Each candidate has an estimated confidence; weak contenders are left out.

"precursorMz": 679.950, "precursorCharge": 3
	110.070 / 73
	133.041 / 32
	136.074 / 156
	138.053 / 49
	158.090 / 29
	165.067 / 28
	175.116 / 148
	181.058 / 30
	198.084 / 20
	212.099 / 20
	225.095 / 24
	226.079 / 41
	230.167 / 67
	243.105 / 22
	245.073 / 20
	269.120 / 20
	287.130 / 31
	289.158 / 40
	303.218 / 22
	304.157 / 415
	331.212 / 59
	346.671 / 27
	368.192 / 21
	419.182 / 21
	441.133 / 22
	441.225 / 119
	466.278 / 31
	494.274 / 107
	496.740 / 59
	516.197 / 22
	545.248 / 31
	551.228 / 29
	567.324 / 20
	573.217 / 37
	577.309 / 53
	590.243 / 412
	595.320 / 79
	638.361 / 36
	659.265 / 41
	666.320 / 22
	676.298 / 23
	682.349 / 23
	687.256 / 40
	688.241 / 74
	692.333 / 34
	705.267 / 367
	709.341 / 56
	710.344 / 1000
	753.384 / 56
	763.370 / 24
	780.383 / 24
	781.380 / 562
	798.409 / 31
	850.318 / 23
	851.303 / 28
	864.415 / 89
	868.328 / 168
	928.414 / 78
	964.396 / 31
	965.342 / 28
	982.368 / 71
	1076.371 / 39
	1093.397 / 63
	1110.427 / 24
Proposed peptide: (tmt)-TYTDAM(ox)QNYN(deam)GNDER
Posterior probability: 0.99
Alternative assignments: -
Modified residues: a TMT 6/10/11-plex tag on the N-terminus, oxidation on M6 and deamidation on N10 | Theoretical neutral mass: 2036.8585 Da | Explained intensity: 82% | Backbone bonds with an ion: 13 of 14 | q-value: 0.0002 | Protein: Tetraspanin-7 (Tspan7, Q62283) | Location: 123-137 | Taxon: Mus musculus | Order taken from the database: G11-N12
Peak assignments:
- 136.074: Y immonium
- 158.090: y1-NH3
- 175.116: y1
- 230.167: tag ion
- 243.105: int QN
- 245.073: int DE
- 287.130: y2-NH3
- 303.218: a1
- 304.157: y2
- 331.212: b1
- 419.182: y3
- 466.278: a2
- 494.274: b2
- 516.197: y4-NH3
- 567.324: a3
- 573.217: y5-NH3
- 577.309: b3-H2O
- 590.243: y5
- 595.320: b3
- 682.349: a4
- 687.256: y6-H2O
- 688.241: y6-NH3
- 692.333: b4-H2O
- 705.267: y6
- 710.344: b4
- 753.384: a5
- 763.370: b5-H2O
- 781.380: b5
- 850.318: y7-H2O
- 851.303: y7-NH3
- 864.415: b6-CH4SO
- 868.328: y7
- 928.414: b6
- 965.342: y8-NH3
- 982.368: y8
- 1093.397: y9-NH3
- 1110.427: y9

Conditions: Taxon: Mus musculus. Experimental condition: run type: fraction series; material: striatum; mixed conditions: vehicle + L-dopa and sitagliptin + L-dopa; fraction: fraction 01. The proteins underwent trypsin digestion. Instrument = Orbitrap Exploris 240; fragmentation = HCD.